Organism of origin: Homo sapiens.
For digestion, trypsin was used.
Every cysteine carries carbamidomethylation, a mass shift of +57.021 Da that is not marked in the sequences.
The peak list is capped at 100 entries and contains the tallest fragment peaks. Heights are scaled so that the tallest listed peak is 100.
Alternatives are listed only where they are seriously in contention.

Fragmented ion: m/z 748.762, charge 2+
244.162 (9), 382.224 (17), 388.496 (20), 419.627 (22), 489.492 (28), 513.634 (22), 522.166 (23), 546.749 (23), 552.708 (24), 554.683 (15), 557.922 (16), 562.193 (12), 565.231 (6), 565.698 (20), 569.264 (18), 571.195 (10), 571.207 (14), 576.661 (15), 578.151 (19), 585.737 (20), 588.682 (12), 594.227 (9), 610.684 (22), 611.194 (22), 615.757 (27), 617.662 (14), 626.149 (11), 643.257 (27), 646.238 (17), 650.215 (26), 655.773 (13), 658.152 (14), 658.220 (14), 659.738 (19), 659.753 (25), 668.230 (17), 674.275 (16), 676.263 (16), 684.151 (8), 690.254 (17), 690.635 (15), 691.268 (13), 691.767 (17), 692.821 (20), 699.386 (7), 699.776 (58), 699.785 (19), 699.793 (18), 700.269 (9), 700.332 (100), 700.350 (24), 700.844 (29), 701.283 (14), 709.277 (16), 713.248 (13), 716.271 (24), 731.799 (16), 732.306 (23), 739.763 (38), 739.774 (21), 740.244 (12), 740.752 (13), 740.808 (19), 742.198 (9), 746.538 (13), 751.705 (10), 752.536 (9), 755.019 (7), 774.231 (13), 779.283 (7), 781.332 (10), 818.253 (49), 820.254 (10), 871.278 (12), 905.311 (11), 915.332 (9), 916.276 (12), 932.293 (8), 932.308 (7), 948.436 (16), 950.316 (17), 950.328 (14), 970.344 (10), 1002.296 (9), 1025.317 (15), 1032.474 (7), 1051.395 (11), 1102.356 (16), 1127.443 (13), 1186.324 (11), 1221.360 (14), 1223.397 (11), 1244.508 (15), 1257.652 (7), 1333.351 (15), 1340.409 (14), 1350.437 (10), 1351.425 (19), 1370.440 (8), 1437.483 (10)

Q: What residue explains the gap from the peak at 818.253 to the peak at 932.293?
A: That is a gap of 114.040, so it matches asparagine (N) (residue mass 114.043).

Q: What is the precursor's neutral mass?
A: 1495.509 Da, which is the difference m/z − 1.00728 multiplied by 2.

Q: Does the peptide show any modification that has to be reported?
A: Yes, it carries phosphorylation on Y3.

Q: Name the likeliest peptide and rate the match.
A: REY[Phospho]ECNECEK
ID confidence: almost certain

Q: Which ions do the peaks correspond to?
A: precursor-H3PO4^2 = 699.776 | b5 = 818.253 | precursor-H2O^2 = 739.763 | b7-H2O^2 = 522.166 | b8^2 = 611.194 | y9 = 1340.409 | b8 = 1221.360 | b4 = 658.220 | y7-H2O = 950.328 | precursor-NH3^2 isotope = 740.752 | precursor-NH3^2 = 740.244 | b9 = 1350.437 | b6 = 932.293 | y4 = 565.231

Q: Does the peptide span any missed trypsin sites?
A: 1, after R1.

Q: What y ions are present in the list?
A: y4 and y9.